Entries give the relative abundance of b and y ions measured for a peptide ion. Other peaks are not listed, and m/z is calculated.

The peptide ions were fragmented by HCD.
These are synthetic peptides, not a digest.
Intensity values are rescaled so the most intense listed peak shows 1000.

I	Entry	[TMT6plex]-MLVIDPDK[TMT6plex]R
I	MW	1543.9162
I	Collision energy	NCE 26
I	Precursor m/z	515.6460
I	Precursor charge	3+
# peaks
266.692   430 "y2 2+", 372.732   1000 "y4 2+", 474.295   10 "b2", 573.363   30 "b3", 685.910   10 "b8 2+", 686.447   10 "b4",
801.474   490 "b5", 1013.554   50 "b7"

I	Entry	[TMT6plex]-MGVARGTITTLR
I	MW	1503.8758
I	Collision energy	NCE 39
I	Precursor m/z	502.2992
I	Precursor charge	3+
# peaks
175.119   1000 "y1", 288.203   70 "y2", 361.211   100 "b1", 372.723   260 "b5 2+", 389.251   130 "y3", 401.234   20 "b6 2+",
418.232   290 "b2", 451.758   140 "b7 2+", 459.280   30 "y8 2+", 490.298   490 "y4", 494.799   80 "y9 2+", 508.300   150 "b8 2+",
517.301   480 "b3", 544.333   30 "y10 2+", 558.823   280 "b9 2+", 572.844   180 "y11 2+", 588.338   340 "b4", 603.382   220 "y5",
609.347   440 "b10 2+", 665.889   210 "b11 2+", 704.430   110 "y6", 744.439   30 "b5", 761.452   390 "y7"

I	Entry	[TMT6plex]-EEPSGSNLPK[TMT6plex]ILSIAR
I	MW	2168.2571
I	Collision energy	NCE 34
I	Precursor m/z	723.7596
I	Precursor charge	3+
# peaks
175.119   680 "y1", 246.156   80 "y2", 359.213   530 "b1", 446.272   130 "y4", 488.255   980 "b2", 559.356   130 "y5",
563.879   740 "y8 2+", 620.421   220 "y9 2+", 672.340   70 "b4", 672.440   120 "y6", 677.443   80 "y10 2+", 720.959   40 "y11 2+",
729.362   150 "b5", 749.419   370 "b10 2+", 792.985   40 "y13 2+", 805.961   260 "b11 2+", 841.512   1000 "y14 2+", 862.503   220 "b12 2+",
906.033   350 "y15 2+", 930.437   370 "b7", 962.561   120 "b14 2+", 998.080   240 "b15 2+", 1043.521   150 "b8", 1126.751   260 "y8"

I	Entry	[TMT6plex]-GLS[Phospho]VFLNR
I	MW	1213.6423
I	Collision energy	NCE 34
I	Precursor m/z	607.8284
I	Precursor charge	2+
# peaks
175.119   1000 "y1", 287.192   290 "b1", 289.162   340 "y2", 400.276   360 "b2", 402.246   320 "y3", 549.314   570 "y4",
648.383   630 "y5", 666.343   50 "b4", 813.411   200 "b5", 815.381   40 "y6", 926.495   80 "b6", 1040.538   60 "b7"

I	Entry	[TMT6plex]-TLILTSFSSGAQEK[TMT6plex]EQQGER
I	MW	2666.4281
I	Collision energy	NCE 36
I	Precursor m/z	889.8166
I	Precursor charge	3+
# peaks
175.119   500 "y1", 304.162   24 "y2", 331.218   671 "b1", 361.183   134 "y3", 444.302   951 "b2", 489.242   122 "y4",
552.304   342 "y7 2+", 557.386   1000 "b3", 616.825   73 "y8 2+", 617.300   342 "y5", 670.470   671 "b4", 680.855   85 "y9 2+",
716.373   98 "y10 2+", 744.884   159 "y11 2+", 746.343   159 "y6", 771.518   342 "b5", 788.400   159 "y12 2+", 831.916   171 "y13 2+",
858.550   293 "b6", 905.450   159 "y14 2+", 948.966   293 "y15 2+", 961.554   110 "b14 2+", 999.490   537 "y16 2+", 1005.618   85 "b7",
1026.075   195 "b15 2+", 1056.032   659 "y17 2+", 1090.104   85 "b16 2+", 1092.650   110 "b8", 1103.601   171 "y7", 1112.574   378 "y18 2+",
1154.133   61 "b17 2+", 1169.116   305 "y19 2+", 1179.682   49 "b9", 1182.644   24 "b18 2+", 1232.643   134 "y8", 1236.704   73 "b10",
1247.166   366 "b19 2+", 1307.741   73 "b11", 1360.702   85 "y9", 1431.739   37 "y10", 1435.799   24 "b12", 1488.760   98 "y11",
1564.842   49 "b13", 1575.792   110 "y12", 1662.824   122 "y13", 1809.893   37 "y14", 1896.925   49 "y15", 1997.973   49 "y16"

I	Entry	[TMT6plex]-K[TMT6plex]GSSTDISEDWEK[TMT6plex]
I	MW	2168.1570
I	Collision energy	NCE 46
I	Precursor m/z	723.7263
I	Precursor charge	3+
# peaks
294.218   30 "b1 2+", 322.728   20 "b2 2+", 366.244   60 "b3 2+", 376.276   370 "y1", 409.760   70 "b4 2+", 460.284   70 "b5 2+",
505.318   230 "y2", 517.798   1000 "b6 2+", 574.340   50 "b7 2+", 587.428   80 "b1", 617.856   30 "b8 2+", 644.450   30 "b2",
691.398   180 "y3", 731.482   20 "b3", 739.891   40 "b10 2+", 806.425   70 "y4", 818.514   20 "b4", 919.561   10 "b5",
935.467   20 "y5", 1022.499   40 "y6", 1034.588   170 "b6", 1135.583   10 "y7", 1478.774   10 "b10"

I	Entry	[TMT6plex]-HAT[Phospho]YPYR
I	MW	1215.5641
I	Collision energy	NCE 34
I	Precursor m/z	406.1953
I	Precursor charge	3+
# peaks
175.119   260 "y1", 184.118   200 "b1 2+", 218.121   150 "y3 2+", 219.637   60 "b2 2+", 299.653   10 "y4 2+", 310.144   20 "b3 2+",
338.182   200 "y2", 367.229   700 "b1", 435.235   1000 "y3", 438.266   180 "b2", 598.298   130 "y4"

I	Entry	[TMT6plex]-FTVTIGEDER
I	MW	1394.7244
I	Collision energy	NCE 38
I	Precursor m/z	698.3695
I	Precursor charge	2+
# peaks
175.119   340 "y1", 304.162   1000 "y2", 377.239   130 "b1", 419.188   50 "y3", 478.286   140 "b2", 577.355   100 "b3",
605.253   30 "y5", 678.402   130 "b4", 718.337   20 "y6", 791.486   30 "b5", 819.384   20 "y7", 848.508   20 "b6",
918.453   20 "y8", 977.551   10 "b7", 1019.500   30 "y9", 1092.578   20 "b8", 1221.620   50 "b9"

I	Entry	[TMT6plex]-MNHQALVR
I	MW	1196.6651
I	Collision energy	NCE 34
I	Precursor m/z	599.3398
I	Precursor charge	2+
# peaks
175.119   930 "y1", 274.187   80 "y2", 361.211   220 "b1", 370.689   520 "b4 2+", 406.208   1000 "b5 2+", 458.309   90 "y4",
462.750   680 "b6 2+", 475.254   270 "b2", 512.284   170 "b7 2+", 586.367   120 "y5", 612.313   220 "b3", 723.426   210 "y6",
740.371   220 "b4", 811.408   220 "b5", 837.469   360 "y7", 924.492   250 "b6", 1023.561   260 "b7"

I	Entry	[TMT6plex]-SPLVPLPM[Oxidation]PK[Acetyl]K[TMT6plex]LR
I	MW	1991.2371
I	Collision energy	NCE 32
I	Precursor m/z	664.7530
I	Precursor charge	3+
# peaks
175.119   120 "y1", 288.203   30 "y2", 317.202   600 "b1", 456.813   140 "y5 2+", 527.339   260 "b3", 578.857   450 "y7 2+",
626.407   1000 "b4", 683.926   460 "y9 2+", 723.460   30 "b5", 733.460   50 "y10 2+", 836.544   320 "b6", 838.528   240 "y12 2+",
853.028   20 "b11 2+", 909.570   40 "b12 2+", 912.619   150 "y5", 1059.655   20 "y6", 1156.707   100 "y7", 1366.844   70 "y9"

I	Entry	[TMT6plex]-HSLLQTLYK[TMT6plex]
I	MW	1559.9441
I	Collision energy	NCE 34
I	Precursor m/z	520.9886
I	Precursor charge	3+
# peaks
227.634   20 "b2 2+", 284.176   120 "b3 2+", 326.715   60 "y3 2+", 340.718   130 "b4 2+", 367.229   60 "b1", 376.276   370 "y1",
404.748   210 "b5 2+", 441.268   10 "y5 2+", 454.261   150 "b2", 455.271   120 "b6 2+", 539.339   1000 "y2", 567.345   420 "b3",
652.423   270 "y3", 680.429   400 "b4", 753.471   260 "y4", 808.488   80 "b5", 881.529   40 "y5", 909.536   40 "b6"

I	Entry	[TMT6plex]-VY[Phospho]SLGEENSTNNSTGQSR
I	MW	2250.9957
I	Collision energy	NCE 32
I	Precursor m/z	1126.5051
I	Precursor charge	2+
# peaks
175.119   320 "y1", 262.151   260 "y2", 329.239   1000 "b1", 390.210   90 "y3", 447.231   400 "y4", 548.279   320 "y5",
572.268   480 "b2", 635.311   350 "y6", 659.300   370 "b3", 749.354   240 "y7", 772.384   570 "b4", 829.406   270 "b5",
863.397   290 "y8", 958.448   490 "b6", 964.444   230 "y9", 1051.476   350 "y10", 1165.519   420 "y11", 1201.534   280 "b8",
1288.566   90 "b9", 1294.562   360 "y12", 1423.604   170 "y13", 1480.626   510 "y14", 1503.657   60 "b11", 1593.710   200 "y15",
1617.699   120 "b12", 1680.742   200 "y16", 1923.772   130 "y17"

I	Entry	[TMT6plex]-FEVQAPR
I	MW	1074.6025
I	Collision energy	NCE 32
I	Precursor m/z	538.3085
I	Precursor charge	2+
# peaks
175.119   266 "y1", 272.172   223 "y2", 343.209   106 "y3", 377.239   213 "b1", 471.267   96 "y4", 506.281   575 "b2",
570.336   489 "y5", 605.350   468 "b3", 699.378   330 "y6", 733.408   883 "b4", 804.445   1000 "b5"

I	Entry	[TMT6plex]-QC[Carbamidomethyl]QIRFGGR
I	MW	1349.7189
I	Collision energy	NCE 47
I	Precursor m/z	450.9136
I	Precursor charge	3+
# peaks
120.081   460 "immonium F", 175.119   700 "y1", 232.140   110 "y2", 289.162   500 "y3", 296.669   30 "y5 2+", 353.211   40 "y6 2+",
358.229   1000 "b1", 417.241   40 "y7 2+", 436.230   830 "y4", 458.255   50 "b5 2+", 497.256   90 "y8 2+", 518.259   510 "b2",
588.811   20 "b8 2+", 646.318   240 "b3", 759.402   70 "b4"